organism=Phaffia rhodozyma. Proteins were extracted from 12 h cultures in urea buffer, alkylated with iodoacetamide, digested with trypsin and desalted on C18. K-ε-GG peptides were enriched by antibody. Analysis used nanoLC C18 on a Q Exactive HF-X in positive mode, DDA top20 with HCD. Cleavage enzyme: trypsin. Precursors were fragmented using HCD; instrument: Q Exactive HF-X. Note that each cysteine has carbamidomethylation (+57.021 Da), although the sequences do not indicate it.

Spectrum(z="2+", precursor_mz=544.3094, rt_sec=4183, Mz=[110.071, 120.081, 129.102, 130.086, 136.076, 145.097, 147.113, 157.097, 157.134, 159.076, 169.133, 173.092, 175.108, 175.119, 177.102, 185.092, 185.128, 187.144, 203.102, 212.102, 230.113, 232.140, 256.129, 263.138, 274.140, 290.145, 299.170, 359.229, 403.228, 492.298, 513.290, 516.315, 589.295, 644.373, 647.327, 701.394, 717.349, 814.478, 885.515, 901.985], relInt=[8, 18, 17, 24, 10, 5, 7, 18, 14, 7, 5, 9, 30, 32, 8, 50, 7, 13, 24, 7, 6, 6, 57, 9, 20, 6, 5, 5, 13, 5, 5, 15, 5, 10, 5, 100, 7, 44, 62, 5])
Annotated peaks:
145.097 → internal TA-CO
157.134 → internal AL-CO
173.092 → internal TA
175.108 → a2
175.119 → y1
185.092 → b2-H2O
185.128 → internal AL
203.102 → b2
256.129 → b3-H2O
274.140 → b3
290.145 → y2
299.170 → internal LGQ
403.228 → y3
516.315 → y4
644.373 → y5
701.394 → y6
814.478 → y7
885.515 → y8
Plausible peptides:
1) TTALGQLIDR, very high
Mods: none
Elemental formula: C46H82N14O16
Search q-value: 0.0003
Protein's organism: Phaffia rhodozyma